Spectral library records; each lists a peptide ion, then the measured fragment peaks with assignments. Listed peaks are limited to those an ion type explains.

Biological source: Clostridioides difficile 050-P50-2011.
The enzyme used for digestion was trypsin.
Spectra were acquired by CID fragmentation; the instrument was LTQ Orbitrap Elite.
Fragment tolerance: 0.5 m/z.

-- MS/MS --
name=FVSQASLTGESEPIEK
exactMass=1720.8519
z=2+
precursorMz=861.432
Peak,MZ,Height,Ion
1,486.39,4880,y4
2,516.37,935,b5-NH3
3,602.24,803,b6-H2O
4,615.46,2783,y5
5,616.34,880,y5 isotope
6,702.37,2133,y6
7,715.43,1831,b7-H2O
8,733.62,1621,b7
9,738.46,3740,y14++
10,816.44,1005,b8-H2O
11,817.49,1506,b8-NH3
12,834.35,6699,b8
13,835.46,3298,b8 isotope
14,888.49,8174,y8
15,889.52,4014,y8 isotope
16,989.62,10000,y9
17,990.59,3560,y9 isotope
18,1084.63,1278,y10-H2O
19,1102.70,3613,y10
20,1103.64,1617,y10 isotope
21,1107.68,983,b11
22,1189.62,4814,y11
23,1190.58,1481,y11 isotope
24,1236.65,1877,b12
25,1260.67,2178,y12
26,1261.73,1090,y12 isotope
27,1475.77,998,y14
Estimated probability: 99%